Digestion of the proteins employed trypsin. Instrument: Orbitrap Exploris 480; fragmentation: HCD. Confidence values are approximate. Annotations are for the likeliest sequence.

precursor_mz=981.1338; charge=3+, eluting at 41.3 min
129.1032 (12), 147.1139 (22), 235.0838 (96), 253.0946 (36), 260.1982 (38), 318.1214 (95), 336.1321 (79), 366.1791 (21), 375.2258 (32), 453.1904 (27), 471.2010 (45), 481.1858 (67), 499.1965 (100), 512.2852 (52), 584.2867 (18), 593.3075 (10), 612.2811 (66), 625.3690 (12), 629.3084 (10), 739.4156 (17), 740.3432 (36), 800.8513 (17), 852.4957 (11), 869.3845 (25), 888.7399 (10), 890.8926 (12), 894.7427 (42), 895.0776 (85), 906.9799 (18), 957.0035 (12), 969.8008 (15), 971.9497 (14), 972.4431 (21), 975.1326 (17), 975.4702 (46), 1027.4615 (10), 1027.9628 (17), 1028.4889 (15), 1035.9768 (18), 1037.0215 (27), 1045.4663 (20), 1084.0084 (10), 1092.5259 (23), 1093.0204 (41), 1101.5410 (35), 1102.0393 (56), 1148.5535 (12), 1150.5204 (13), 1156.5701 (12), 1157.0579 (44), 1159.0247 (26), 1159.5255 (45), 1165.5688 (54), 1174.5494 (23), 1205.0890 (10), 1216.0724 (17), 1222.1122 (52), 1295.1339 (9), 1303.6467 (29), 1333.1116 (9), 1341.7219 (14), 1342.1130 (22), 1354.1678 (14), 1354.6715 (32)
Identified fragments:
y1-18 129.10
y1 147.11
b2 235.08
int HD 253.09
y2 260.20
b3-18 318.12
b3 336.13
int IHD 366.18
y3 375.23
a4 471.20
b4-18 481.19
b4 499.20
y4 512.29
a5 584.29
b5 612.28
y5 625.37
y6 739.42
b6 740.34
b13^2+ 800.85
y7 852.50
b7 869.38
b15-18^2+ 890.89
y16^2+ 957.00
parent-18^3+ 975.13
parent-17^3+ 975.47
y17^2+ 1037.02
b17^2+ 1045.47
y18-18^2+ 1092.53
y18-17^2+ 1093.02
y18^2+ 1101.54
y18^2+ isotope 1102.04
b19-17^2+ 1150.52
y19-18^2+ 1156.57
y19-17^2+ 1157.06
b19^2+ 1159.02
b19^2+ isotope 1159.53
y19^2+ 1165.57
y20^2+ 1222.11
y21-17^2+ 1295.13
y21^2+ 1303.65
y11 1341.72
y22^2+ 1354.17
y22^2+ isotope 1354.67
Possible peptides:
#1 HN[-17.0265]TYLQEC[+57.0215]TGQREPTYQLNIHDIK | likely, 75%
#2 something else | long shot, 25%